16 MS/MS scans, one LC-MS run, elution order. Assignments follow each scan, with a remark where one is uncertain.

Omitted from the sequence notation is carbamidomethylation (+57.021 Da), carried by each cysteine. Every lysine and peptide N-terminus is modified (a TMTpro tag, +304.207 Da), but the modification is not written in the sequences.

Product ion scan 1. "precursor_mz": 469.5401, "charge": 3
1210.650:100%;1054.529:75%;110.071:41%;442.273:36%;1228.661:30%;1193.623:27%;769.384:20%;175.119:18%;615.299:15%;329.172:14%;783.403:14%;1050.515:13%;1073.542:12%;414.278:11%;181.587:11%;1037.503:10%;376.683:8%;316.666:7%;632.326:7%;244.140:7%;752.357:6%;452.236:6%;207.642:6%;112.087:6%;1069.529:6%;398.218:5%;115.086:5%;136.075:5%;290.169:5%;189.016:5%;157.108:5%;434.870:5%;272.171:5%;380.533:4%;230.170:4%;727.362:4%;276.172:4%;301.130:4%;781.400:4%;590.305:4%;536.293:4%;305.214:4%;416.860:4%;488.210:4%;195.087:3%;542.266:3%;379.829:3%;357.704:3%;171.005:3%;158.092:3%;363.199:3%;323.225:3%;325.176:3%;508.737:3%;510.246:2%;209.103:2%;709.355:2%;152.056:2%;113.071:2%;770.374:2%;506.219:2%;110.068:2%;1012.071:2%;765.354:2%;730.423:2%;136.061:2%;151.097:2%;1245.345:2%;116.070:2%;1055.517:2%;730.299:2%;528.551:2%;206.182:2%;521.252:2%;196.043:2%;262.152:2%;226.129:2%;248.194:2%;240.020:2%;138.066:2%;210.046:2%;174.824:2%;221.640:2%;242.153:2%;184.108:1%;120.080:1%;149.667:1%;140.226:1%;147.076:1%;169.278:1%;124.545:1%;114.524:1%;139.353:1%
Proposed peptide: unidentified
Measured neutral mass: 1405.598 Da

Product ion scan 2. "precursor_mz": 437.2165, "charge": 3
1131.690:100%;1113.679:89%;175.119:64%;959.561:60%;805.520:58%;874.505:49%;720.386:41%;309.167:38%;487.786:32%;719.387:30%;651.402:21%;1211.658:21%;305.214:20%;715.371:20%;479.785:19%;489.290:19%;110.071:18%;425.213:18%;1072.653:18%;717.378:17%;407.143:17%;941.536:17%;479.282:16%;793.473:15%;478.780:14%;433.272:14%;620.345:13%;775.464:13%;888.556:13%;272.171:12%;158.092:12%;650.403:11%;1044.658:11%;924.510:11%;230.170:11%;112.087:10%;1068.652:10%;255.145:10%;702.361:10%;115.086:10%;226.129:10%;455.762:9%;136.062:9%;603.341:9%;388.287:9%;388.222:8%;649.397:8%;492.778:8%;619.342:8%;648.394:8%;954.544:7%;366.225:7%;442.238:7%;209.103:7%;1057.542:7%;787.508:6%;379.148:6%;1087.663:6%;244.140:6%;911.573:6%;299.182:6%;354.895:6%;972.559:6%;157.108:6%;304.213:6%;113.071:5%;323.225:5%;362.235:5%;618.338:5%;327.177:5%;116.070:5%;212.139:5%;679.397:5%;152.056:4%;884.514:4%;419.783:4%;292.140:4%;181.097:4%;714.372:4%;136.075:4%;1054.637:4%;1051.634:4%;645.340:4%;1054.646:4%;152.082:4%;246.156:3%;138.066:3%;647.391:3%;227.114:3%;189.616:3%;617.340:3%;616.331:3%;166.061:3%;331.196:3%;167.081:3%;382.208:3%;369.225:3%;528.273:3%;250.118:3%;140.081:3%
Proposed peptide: QT[Phospho]LRT[Phospho]AR
Reliability: favoured
Measured neutral mass: 1308.628 Da
Fragment annotation: 175.12 (y1), 305.21 (intact tag), 433.27 (b1), 158.09 (y1-NH3), 112.09 (imm(R-NH3)), 442.24 (b4++), 157.11 (y1-H2O), 292.14 (y4++), 246.16 (y2)

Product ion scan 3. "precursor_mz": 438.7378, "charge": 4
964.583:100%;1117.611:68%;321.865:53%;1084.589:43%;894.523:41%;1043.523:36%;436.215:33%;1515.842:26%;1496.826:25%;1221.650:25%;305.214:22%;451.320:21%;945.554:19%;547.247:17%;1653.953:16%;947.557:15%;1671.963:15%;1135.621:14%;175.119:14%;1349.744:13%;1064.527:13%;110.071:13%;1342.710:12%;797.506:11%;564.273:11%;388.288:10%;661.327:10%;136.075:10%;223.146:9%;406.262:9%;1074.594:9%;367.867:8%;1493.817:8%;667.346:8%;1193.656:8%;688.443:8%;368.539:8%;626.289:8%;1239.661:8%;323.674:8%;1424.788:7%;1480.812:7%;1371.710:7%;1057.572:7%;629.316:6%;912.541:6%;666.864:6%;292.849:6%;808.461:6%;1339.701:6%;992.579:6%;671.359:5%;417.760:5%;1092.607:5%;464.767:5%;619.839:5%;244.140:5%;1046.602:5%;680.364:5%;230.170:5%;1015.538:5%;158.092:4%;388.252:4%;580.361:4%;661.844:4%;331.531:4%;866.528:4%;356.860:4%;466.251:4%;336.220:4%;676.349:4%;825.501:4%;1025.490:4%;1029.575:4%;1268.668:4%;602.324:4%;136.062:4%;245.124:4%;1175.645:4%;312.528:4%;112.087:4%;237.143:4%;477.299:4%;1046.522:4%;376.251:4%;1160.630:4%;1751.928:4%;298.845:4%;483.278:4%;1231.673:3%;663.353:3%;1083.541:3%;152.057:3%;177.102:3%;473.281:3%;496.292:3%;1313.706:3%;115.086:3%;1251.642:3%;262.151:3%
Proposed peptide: TASRRS[Phospho]EEK
Reliability: uncertain
Could also be: TAS[Phospho]RRSEEK, outside chance
Measured neutral mass: 1750.922 Da
Fragment annotation, assuming the first: 1043.52 (b6), 305.21 (intact tag), 451.32 (y1), 945.55 (b6-H3PO4), 406.26 (b1), 1074.59 (b7-H3PO4), 629.32 (y7-H2O++), 292.85 (b5+++), 1015.54 (a6), 580.36 (y2), 602.32 (b8-H3PO4++), 112.09 (imm(R-NH3)), 477.30 (b2), 1751.93 (parent), 473.28 (b6-H3PO4++)

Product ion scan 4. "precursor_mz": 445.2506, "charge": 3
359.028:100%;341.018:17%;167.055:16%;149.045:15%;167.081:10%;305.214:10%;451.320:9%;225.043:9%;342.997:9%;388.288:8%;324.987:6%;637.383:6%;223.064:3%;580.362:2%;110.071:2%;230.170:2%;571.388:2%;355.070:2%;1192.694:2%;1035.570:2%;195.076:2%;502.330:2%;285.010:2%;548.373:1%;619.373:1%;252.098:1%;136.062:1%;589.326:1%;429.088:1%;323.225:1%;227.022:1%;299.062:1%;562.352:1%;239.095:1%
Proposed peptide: unidentified
Measured neutral mass: 1332.730 Da

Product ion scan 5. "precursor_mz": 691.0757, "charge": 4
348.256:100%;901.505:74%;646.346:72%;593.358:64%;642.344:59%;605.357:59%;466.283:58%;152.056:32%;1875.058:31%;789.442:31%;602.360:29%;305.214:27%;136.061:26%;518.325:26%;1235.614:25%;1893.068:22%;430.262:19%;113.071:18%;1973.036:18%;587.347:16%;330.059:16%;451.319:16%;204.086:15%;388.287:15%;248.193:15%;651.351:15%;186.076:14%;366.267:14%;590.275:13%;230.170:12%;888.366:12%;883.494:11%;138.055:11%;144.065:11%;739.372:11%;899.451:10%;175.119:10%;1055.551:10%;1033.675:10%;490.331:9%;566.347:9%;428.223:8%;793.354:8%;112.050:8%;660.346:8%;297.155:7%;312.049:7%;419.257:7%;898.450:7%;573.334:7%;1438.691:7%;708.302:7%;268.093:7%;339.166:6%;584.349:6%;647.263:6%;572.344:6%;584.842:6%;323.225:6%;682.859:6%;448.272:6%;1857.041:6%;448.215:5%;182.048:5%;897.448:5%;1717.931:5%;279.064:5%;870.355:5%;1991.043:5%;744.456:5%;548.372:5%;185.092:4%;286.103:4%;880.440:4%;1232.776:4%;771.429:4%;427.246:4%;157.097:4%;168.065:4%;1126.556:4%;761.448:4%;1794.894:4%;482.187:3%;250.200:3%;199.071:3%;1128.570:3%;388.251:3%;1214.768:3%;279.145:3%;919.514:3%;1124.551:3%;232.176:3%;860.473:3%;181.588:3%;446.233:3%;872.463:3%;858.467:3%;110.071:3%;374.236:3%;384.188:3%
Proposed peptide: not identified
Measured neutral mass: 2760.274 Da

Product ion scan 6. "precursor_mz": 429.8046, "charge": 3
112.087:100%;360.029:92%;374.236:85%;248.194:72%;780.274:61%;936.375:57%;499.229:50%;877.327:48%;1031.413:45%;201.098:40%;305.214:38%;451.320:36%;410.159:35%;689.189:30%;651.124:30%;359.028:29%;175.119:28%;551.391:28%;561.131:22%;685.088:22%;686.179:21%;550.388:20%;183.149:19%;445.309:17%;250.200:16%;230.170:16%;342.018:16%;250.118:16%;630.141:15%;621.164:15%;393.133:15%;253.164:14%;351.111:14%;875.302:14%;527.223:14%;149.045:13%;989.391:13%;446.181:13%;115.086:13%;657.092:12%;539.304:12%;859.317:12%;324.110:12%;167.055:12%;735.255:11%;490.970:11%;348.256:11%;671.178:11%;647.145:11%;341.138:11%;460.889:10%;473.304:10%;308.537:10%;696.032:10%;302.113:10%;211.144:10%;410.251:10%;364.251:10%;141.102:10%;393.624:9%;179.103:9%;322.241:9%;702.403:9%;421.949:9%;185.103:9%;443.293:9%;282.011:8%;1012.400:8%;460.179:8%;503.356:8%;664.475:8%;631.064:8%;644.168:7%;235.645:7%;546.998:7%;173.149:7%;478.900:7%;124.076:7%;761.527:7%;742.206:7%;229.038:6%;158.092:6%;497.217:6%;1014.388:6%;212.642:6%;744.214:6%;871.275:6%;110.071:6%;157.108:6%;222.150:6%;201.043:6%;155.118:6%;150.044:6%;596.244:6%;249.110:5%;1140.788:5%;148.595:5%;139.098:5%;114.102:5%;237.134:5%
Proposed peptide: not identified
Measured neutral mass: 1286.392 Da

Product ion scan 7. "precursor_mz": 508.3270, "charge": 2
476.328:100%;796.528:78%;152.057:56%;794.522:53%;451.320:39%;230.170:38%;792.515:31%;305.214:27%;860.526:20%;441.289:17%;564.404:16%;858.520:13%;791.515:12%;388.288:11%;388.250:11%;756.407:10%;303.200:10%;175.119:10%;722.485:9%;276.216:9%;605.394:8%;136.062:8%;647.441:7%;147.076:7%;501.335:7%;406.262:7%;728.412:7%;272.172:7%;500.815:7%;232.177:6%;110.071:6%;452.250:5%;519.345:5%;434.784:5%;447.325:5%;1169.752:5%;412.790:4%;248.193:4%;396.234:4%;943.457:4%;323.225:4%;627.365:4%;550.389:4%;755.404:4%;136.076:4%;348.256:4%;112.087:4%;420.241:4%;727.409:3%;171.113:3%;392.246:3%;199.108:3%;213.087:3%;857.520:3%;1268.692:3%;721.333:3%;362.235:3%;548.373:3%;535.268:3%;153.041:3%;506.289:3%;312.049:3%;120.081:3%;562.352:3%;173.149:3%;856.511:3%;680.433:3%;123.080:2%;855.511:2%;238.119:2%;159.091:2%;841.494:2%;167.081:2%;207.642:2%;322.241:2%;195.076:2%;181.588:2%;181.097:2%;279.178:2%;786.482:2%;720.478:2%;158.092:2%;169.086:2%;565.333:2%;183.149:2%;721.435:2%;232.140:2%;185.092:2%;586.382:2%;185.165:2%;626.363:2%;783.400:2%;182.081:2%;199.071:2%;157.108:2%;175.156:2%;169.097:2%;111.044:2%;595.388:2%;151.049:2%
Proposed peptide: no reliable match
Measured neutral mass: 1014.639 Da

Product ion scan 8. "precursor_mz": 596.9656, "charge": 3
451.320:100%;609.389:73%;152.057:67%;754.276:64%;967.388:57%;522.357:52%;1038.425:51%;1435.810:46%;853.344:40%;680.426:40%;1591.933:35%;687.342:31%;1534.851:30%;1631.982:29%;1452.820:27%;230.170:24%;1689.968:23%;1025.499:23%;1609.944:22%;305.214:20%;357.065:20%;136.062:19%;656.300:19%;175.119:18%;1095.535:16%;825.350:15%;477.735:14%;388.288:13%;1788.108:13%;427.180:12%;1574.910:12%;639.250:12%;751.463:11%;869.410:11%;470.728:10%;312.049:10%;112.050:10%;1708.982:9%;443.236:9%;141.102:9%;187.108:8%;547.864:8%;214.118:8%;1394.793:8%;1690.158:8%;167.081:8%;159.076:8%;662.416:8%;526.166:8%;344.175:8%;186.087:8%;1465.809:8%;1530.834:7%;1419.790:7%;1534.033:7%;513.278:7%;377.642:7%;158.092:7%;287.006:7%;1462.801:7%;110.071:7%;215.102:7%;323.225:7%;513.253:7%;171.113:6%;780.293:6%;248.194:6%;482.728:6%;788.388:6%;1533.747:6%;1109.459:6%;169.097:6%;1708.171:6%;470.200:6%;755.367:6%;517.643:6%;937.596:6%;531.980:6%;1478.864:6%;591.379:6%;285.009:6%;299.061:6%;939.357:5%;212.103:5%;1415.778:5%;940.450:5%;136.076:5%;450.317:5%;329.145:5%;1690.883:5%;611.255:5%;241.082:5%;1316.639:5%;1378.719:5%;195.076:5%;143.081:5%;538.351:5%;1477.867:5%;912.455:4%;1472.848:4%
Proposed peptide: not identified
Measured neutral mass: 1787.875 Da

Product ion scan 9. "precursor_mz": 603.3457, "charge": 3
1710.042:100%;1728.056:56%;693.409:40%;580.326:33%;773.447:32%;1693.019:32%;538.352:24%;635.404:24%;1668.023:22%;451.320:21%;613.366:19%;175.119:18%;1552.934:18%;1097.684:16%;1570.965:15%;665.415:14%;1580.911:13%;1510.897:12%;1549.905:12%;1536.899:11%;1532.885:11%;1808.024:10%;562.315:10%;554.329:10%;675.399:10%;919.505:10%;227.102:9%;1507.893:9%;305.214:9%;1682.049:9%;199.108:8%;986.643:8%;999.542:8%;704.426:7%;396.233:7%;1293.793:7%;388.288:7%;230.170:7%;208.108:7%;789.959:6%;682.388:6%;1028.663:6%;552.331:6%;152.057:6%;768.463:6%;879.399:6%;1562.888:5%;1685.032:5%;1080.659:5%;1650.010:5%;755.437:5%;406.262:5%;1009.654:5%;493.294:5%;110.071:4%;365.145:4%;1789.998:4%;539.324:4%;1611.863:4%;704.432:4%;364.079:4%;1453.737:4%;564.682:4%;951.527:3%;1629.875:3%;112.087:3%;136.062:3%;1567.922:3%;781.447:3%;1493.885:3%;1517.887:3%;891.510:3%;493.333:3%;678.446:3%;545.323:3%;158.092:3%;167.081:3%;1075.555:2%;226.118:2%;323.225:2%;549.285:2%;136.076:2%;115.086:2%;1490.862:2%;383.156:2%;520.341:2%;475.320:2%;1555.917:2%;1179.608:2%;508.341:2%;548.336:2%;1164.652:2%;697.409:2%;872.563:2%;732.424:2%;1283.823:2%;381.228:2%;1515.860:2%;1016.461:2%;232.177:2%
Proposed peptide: RLLGQRS[Phospho]PVLER
Reliability: favoured
Measured neutral mass: 1807.015 Da
Fragment annotation: 613.37 (y5), 175.12 (y1), 1097.68 (b7-H3PO4), 1808.02 (parent), 305.21 (intact tag), 1293.79 (b9-H3PO4), 682.39 (y6-H3PO4), 1028.66 (b6), 768.46 (b11-H3PO4++), 112.09 (imm(R-NH3)), 158.09 (y1-NH3), 872.56 (b5)

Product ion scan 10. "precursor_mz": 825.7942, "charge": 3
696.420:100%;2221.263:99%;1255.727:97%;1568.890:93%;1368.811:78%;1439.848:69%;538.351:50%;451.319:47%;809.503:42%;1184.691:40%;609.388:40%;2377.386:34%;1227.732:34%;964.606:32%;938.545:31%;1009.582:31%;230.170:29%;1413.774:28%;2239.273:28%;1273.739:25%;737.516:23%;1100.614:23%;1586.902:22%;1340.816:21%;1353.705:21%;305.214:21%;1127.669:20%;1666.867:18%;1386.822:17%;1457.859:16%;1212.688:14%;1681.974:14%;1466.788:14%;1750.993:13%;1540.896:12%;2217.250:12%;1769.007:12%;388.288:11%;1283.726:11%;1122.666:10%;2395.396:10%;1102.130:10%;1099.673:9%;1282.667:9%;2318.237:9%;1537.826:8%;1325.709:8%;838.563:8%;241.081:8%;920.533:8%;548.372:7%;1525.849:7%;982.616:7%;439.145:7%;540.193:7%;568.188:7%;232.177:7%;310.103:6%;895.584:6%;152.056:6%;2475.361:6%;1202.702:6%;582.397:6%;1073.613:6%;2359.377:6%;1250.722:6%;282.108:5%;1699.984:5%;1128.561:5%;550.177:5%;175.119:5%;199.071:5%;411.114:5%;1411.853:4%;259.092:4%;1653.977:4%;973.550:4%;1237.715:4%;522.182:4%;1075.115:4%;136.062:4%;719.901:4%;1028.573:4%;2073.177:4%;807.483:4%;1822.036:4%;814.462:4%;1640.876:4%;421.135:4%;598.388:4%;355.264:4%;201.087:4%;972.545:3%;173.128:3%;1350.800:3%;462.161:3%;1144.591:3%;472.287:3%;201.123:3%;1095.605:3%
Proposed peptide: KTGS[Phospho]YGALAEISASK
Reliability: secure
Formula: C88[13C]21H183N20[15N]6O35P | Monoisotopic mass: 2474.3603 Da | Matched intensity: 58% | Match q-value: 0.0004 | Protein: Protein phosphatase 1 regulatory subunit 12A (Ppp1r12a, Q9DBR7) | Organism: Mus musculus | Measured neutral mass: 2474.361 Da
Fragment annotation: 696.42 (y4), 1255.73 (b7-H3PO4), 1568.89 (b10-H3PO4), 1368.81 (b8-H3PO4), 1439.85 (b9-H3PO4), 538.35 (y2), 451.32 (y1), 809.50 (y5), 1184.69 (b6-H3PO4), 609.39 (y3), 964.61 (b4-H3PO4), 938.55 (y6), 1009.58 (y7), 737.52 (b1), 1353.71 (b7), 305.21 (intact tag), 1127.67 (b5-H3PO4), 1666.87 (b10), 1681.97 (b11-H3PO4), 1466.79 (b8), 1769.01 (b12-H3PO4), 1122.67 (y8), 1282.67 (b6), 1537.83 (b9), 1325.71 (a7), 838.56 (b2), 920.53 (y6-H2O), 895.58 (b3), 2475.36 (parent), 1250.72 (y10), 1640.88 (y14-H3PO4), 201.09 (int AE), 173.13 (int IS-CO), 201.12 (int IS)

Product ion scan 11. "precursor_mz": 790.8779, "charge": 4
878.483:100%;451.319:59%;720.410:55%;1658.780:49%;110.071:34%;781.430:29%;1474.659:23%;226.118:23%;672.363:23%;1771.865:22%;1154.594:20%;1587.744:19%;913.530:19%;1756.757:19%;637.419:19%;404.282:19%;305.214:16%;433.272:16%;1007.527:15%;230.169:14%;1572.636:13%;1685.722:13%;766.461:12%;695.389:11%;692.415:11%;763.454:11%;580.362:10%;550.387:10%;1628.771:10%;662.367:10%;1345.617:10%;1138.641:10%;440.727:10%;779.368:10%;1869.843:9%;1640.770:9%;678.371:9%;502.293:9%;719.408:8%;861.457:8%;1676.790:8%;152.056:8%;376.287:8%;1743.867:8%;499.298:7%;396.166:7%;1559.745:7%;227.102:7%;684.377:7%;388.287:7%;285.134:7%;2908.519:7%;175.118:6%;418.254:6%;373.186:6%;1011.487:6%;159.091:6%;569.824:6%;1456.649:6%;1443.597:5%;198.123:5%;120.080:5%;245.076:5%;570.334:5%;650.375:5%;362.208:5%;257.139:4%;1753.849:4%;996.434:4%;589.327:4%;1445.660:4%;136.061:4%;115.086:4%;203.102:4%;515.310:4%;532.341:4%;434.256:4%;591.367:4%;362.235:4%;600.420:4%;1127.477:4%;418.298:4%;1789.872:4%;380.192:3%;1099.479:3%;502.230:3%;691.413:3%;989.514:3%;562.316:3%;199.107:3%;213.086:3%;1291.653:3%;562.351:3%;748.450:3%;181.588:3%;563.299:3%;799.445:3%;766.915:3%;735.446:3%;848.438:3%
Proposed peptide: EEERPS[Phospho]SEDEIALHFEPPNAPLNR
Reliability: uncertain
Could also be: EEERPSS[Phospho]EDEIALHFEPPNAPLNR, uncertain
Protein: B-cell lymphoma 6 protein homolog (Bcl6, P41183) | Organism: Mus musculus | Measured neutral mass: 3159.482 Da
Fragment annotation, assuming the first: 878.48 (y8), 1658.78 (b12-H3PO4), 110.07 (imm(H)), 781.43 (y7), 1474.66 (b10-H3PO4), 1771.87 (b13-H3PO4), 1154.59 (y10), 1587.74 (b11-H3PO4), 1756.76 (b12), 305.21 (intact tag), 1007.53 (y9), 1572.64 (b10), 1685.72 (b11), 1345.62 (b9-H3PO4), 1869.84 (b13), 861.46 (y8-NH3), 499.30 (y4), 227.10 (int EP), 684.38 (y6), 285.13 (int HF), 175.12 (y1), 1443.60 (b9), 120.08 (imm(F)), 245.08 (int ED), 570.33 (y5), 257.14 (int HF-CO), 434.26 (b1), 380.19 (int PPNA), 989.51 (y9-H2O), 199.11 (int EP-CO), 1291.65 (y11), 563.30 (b2), 848.44 (b4)

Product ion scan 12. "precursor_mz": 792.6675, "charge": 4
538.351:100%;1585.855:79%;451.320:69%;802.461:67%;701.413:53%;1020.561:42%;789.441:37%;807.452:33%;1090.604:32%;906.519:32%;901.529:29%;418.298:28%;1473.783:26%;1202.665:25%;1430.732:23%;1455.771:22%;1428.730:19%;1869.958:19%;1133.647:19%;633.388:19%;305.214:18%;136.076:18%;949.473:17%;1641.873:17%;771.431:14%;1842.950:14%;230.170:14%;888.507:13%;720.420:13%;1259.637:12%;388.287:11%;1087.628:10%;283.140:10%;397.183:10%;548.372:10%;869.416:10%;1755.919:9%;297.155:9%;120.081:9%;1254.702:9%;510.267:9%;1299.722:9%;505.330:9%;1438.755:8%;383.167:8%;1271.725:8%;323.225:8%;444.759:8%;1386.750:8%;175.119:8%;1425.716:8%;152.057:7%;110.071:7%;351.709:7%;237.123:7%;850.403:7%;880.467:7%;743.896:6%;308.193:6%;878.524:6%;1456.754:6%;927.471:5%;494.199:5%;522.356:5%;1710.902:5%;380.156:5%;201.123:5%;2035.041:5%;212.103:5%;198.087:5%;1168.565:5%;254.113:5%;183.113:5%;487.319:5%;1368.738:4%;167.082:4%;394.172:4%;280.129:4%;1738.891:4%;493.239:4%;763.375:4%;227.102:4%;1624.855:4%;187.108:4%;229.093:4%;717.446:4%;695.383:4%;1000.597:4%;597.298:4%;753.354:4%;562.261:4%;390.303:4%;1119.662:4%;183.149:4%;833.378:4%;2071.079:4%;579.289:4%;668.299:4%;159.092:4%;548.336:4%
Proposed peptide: LSQSSVNLS[Phospho]PSSPANNLSVVTYSK
Reliability: favoured
Could also be: LSQSSVNLSPSS[Phospho]PANNLSVVTYSK, outside chance; LSQSSVNLSPS[Phospho]SPANNLSVVTYSK, outside chance
Protein: Protein ILRUN (Ilrun, Q3TT38) | Organism: Mus musculus | Measured neutral mass: 3166.641 Da
Fragment annotation, assuming the first: 538.35 (y2), 451.32 (y1), 802.46 (y4), 701.41 (y3), 1020.56 (b7), 789.44 (b5-H2O), 807.45 (b5), 906.52 (b6), 901.53 (y5), 418.30 (b1), 1473.78 (b12-H3PO4), 1202.67 (b9-H3PO4), 1869.96 (b16-H3PO4), 1133.65 (b8), 633.39 (b3), 305.21 (intact tag), 136.08 (imm(Y)), 1641.87 (b14-H3PO4), 888.51 (b6-H2O), 720.42 (b4), 1087.63 (y7), 283.14 (int PAN), 397.18 (int PANN), 1755.92 (b15-H3PO4), 510.27 (int PANNL), 1299.72 (b10-H3PO4), 505.33 (b2), 1386.75 (b11-H3PO4), 878.52 (a6), 494.20 (int VNLS[Phospho]), 201.12 (int LS), 183.11 (int LS-H2O), 487.32 (b2-H2O), 187.11 (int SV), 229.09 (int NN), 1000.60 (y6), 597.30 (int PANNLS), 390.30 (a1)

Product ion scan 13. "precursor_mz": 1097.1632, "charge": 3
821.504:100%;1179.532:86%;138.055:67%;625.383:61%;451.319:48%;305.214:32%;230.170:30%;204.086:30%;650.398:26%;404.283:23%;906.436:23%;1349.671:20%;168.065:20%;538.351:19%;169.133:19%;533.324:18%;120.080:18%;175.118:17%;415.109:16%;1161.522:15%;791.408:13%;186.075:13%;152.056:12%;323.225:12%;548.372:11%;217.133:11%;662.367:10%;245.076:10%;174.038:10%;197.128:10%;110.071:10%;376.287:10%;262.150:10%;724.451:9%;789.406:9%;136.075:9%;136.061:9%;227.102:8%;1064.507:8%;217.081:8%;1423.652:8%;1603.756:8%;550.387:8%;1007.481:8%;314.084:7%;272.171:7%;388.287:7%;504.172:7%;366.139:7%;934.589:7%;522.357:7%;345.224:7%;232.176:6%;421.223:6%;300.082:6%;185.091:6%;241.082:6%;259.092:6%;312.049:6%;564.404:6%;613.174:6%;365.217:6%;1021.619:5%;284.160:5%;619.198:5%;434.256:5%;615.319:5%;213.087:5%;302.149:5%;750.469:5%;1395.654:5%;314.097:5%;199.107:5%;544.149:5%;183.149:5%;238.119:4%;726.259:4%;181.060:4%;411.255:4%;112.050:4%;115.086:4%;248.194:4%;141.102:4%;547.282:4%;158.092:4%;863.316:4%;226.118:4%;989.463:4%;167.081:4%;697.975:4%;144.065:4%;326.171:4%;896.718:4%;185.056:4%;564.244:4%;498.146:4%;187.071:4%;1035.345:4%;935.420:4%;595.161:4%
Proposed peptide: VEEEDTGDPFGFDS[Phospho]DDESLPVSSK
Reliability: probable
Formula: C126[13C]14H212N27[15N]4O57P | Monoisotopic mass: 3288.4732 Da | Matched intensity: 51% | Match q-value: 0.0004 | Protein: Wings apart-like protein homolog (Wapl, Q65Z40) | Organism: Mus musculus | Measured neutral mass: 3288.468 Da
Fragment annotation: 821.50 (y5), 1179.53 (b8), 625.38 (y3), 451.32 (y1), 305.21 (intact tag), 404.28 (b1), 906.44 (b5), 538.35 (y2), 169.13 (int PV-CO), 533.32 (b2), 120.08 (imm(F)), 1161.52 (b8-H2O), 791.41 (b4), 662.37 (b3), 245.08 (int ED), 197.13 (int PV), 376.29 (a1), 724.45 (y4), 1064.51 (b7), 217.08 (int DT), 1423.65 (b10), 1007.48 (b6), 934.59 (y6), 185.09 (int DP-CO), 241.08 (int EE-H2O), 259.09 (int EE), 1021.62 (y7), 284.16 (int PVS), 213.09 (int DP), 302.15 (int PFG), 1395.65 (a10), 411.26 (y5++), 564.24 (int PFGFD)

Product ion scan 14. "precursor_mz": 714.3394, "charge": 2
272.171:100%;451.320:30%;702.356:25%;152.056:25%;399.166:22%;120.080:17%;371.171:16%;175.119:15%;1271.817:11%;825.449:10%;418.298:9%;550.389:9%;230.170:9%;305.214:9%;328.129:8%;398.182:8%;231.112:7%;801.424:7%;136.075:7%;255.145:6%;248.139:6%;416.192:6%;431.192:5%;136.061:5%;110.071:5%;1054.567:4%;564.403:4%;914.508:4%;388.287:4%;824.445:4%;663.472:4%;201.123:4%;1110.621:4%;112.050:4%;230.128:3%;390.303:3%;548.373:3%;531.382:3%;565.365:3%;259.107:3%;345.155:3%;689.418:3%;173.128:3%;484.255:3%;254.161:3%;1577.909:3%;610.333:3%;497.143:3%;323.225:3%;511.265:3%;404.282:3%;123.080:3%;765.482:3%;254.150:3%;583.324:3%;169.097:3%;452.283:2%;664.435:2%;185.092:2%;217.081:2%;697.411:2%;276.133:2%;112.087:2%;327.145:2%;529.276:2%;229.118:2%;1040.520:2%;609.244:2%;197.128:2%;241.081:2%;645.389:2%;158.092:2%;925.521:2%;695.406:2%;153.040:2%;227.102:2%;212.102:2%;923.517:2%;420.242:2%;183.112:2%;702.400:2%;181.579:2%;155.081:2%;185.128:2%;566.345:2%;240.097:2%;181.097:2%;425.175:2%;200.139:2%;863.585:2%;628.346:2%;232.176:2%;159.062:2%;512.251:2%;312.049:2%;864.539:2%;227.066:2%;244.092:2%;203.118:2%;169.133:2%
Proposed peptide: unidentified
Measured neutral mass: 1426.664 Da

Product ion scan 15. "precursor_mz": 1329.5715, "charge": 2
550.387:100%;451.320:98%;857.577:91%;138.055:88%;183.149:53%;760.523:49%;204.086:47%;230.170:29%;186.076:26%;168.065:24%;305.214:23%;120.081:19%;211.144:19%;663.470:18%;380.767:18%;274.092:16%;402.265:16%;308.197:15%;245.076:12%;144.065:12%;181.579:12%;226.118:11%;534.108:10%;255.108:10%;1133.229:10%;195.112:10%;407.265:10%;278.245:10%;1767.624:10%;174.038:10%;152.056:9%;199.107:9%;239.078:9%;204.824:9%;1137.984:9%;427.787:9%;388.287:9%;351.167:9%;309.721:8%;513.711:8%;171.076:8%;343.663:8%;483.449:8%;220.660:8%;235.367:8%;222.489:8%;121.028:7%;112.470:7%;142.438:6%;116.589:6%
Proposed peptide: not identified
Measured neutral mass: 2657.128 Da

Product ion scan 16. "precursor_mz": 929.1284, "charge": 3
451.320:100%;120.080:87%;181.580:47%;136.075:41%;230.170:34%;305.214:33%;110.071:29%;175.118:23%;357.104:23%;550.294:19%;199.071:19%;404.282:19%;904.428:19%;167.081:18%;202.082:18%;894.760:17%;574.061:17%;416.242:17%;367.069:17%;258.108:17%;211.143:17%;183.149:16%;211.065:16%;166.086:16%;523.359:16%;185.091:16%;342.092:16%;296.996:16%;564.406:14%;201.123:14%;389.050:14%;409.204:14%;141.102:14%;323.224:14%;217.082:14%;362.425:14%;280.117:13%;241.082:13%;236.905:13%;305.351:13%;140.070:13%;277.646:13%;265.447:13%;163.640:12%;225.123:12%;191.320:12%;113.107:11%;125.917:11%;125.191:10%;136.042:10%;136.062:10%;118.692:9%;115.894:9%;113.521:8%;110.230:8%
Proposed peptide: none found
Measured neutral mass: 2784.363 Da

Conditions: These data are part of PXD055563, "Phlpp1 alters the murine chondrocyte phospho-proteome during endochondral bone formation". Sample origin: Mus musculus. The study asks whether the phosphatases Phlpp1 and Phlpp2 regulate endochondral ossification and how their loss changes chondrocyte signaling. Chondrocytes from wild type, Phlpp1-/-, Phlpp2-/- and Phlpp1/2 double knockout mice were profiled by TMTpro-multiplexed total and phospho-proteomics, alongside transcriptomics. Recorded for this sample: material: chondrocytes; extract: phosphopeptide enriched (Fe-NTA); fraction: 07. Enzymatic digestion was performed using trypsin. Acquired on Orbitrap Fusion Lumos.